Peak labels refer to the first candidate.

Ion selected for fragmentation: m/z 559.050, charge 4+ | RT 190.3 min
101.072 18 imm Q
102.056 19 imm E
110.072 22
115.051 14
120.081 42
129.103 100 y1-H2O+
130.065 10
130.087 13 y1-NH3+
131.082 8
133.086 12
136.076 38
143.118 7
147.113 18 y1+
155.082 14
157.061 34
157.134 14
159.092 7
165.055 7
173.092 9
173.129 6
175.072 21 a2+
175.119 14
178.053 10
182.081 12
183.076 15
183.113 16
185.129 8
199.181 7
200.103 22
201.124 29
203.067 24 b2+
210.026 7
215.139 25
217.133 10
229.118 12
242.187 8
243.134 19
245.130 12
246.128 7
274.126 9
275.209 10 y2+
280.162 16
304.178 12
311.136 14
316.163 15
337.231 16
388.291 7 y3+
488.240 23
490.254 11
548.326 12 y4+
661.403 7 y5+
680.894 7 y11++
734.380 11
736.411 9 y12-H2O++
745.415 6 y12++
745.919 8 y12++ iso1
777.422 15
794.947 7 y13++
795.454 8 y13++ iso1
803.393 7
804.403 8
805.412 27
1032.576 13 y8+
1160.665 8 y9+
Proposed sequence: SDLEAQVESLKEELLC(+57.02)LKK isolated at M+1, 90%
PTMs: carbamidomethylation on C16
Elemental formula: C96H166N24O34S
Calculated mass: 2231.1719 Da
Share of listed intensity explained: 32%
Protein match: Keratin, type I cuticular Ha5 (KRT35, Q92764)
Protein positions: 215-233
Precursor neutral mass: 2232.171 Da (M+1 peak)
Residues whose order the peaks leave open: S1-D2, L3-Q6, S9-L10, E12-L14

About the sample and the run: The sample comes from Homo sapiens. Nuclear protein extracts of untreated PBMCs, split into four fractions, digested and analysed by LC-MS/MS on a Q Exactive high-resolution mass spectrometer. Sample details: material: peripheral blood mononuclear cells; treatment: untreated control; extract: nuclear proteins; method: Q Exactive LC-MS/MS. Protein digestion was performed with trypsin. Fragment ions were generated by HCD.